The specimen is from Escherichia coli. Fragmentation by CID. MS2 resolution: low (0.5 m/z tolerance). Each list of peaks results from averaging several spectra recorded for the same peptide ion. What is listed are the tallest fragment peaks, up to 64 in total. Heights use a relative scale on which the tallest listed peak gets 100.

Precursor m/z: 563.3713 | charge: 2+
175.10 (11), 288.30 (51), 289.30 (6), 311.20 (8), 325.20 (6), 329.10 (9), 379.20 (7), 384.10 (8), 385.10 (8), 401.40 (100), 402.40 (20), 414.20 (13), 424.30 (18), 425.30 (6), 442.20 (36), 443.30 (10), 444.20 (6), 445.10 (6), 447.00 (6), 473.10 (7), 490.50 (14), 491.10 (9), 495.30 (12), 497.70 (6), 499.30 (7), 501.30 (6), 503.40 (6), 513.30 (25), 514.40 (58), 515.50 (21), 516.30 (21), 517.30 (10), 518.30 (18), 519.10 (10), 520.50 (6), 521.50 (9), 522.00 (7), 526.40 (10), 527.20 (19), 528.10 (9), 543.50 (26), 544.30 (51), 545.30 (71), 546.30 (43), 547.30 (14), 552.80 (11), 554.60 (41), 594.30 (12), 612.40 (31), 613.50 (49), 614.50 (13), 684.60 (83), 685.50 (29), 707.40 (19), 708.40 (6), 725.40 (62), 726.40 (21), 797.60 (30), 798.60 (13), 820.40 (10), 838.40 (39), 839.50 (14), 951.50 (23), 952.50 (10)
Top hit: AGSLIAVLILR [secure]
PTMs: none; Elemental formula: C52H96N14O13; Calculated monoisotopic mass: 1124.7281 Da; From protein: Type 1 fimbrin D-mannose specific adhesin (fimH, P08191)
Peak labels: 175.10 = y1; 288.30 = y2; 311.20 = b4-H2O; 329.10 = b4; 401.40 = y3; 402.40 = y3 isotope; 424.30 = b5-H2O; 425.30 = b5-H2O isotope; 442.20 = b5; 443.30 = b5 isotope; 495.30 = b6-H2O; 499.30 = y9^2+; 513.30 = b6; 514.40 = y4; 515.50 = y4 isotope; 554.60 = prec-H2O^2+; 594.30 = b7-H2O; 612.40 = b7; 613.50 = y5; 614.50 = y5 isotope; 684.60 = y6; 685.50 = y6 isotope; 707.40 = b8-H2O; 708.40 = b8-H2O isotope; 725.40 = b8; 726.40 = b8 isotope; 797.60 = y7; 798.60 = y7 isotope; 838.40 = b9; 839.50 = b9 isotope; 951.50 = b10; 952.50 = b10 isotope